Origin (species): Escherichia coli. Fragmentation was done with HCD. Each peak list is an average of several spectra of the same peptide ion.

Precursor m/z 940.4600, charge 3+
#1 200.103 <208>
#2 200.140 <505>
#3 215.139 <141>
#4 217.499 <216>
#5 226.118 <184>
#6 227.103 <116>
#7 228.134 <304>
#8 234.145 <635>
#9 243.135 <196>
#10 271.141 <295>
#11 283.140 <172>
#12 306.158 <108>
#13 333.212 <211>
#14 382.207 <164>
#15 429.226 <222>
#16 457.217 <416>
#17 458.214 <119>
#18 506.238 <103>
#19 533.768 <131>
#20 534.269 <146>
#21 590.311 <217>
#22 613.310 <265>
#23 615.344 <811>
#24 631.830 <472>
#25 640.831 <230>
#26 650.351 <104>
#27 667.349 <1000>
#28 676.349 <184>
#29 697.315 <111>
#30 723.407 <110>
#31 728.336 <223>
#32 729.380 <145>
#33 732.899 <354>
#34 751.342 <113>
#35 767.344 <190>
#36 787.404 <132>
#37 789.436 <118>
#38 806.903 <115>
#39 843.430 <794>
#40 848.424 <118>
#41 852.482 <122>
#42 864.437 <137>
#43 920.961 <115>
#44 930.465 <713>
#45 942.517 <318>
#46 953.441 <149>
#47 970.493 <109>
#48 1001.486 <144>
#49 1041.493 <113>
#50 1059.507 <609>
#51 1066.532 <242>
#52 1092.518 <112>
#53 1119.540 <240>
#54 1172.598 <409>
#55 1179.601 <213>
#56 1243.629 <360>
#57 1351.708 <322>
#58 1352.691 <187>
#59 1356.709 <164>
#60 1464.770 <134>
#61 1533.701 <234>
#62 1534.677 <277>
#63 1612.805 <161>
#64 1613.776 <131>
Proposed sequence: ELELLELFN[Deamidated]ALPESEQDTQLAEMR
Probability correct: 60%
Annotated peaks:
#1 200.103 <208> (unknown)
#2 200.140 <505> (unknown)
#3 215.139 <141> (a2+)
#4 217.499 <216> (unknown)
#5 226.118 <184> (unknown)
#6 227.103 <116> (unknown)
#7 228.134 <304> (unknown)
#8 234.145 <635> (unknown)
#9 243.135 <196> (b2+)
#10 271.141 <295> (unknown)
#11 283.140 <172> (unknown)
#12 306.158 <108> (y2+)
#13 333.212 <211> (unknown)
#14 382.207 <164> (unknown)
#15 429.226 <222> (unknown)
#16 457.217 <416> (unknown)
#17 458.214 <119> (unknown)
#18 506.238 <103> (y4+)
#19 533.768 <131> (unknown)
#20 534.269 <146> (unknown)
#21 590.311 <217> (unknown)
#22 613.310 <265> (unknown)
#23 615.344 <811> (unknown)
#24 631.830 <472> (unknown)
#25 640.831 <230> (unknown)
#26 650.351 <104> (unknown)
#27 667.349 <1000> (unknown)
#28 676.349 <184> (unknown)
#29 697.315 <111> (unknown)
#30 723.407 <110> (unknown)
#31 728.336 <223> (unknown)
#32 729.380 <145> (y6-H2O+)
#33 732.899 <354> (unknown)
#34 751.342 <113> (unknown)
#35 767.344 <190> (y13++)
#36 787.404 <132> (unknown)
#37 789.436 <118> (unknown)
#38 806.903 <115> (unknown)
#39 843.430 <794> (unknown)
#40 848.424 <118> (y7+)
#41 852.482 <122> (unknown)
#42 864.437 <137> (unknown)
#43 920.961 <115> (unknown)
#44 930.465 <713> (unknown)
#45 942.517 <318> (unknown)
#46 953.441 <149> (unknown)
#47 970.493 <109> (unknown)
#48 1001.486 <144> (unknown)
#49 1041.493 <113> (unknown)
#50 1059.507 <609> (unknown)
#51 1066.532 <242> (unknown)
#52 1092.518 <112> (unknown)
#53 1119.540 <240> (unknown)
#54 1172.598 <409> (unknown)
#55 1179.601 <213> (unknown)
#56 1243.629 <360> (unknown)
#57 1351.708 <322> (unknown)
#58 1352.691 <187> (unknown)
#59 1356.709 <164> (unknown)
#60 1464.770 <134> (unknown)
#61 1533.701 <234> (y13+)
#62 1534.677 <277> (unknown)
#63 1612.805 <161> (unknown)
#64 1613.776 <131> (unknown)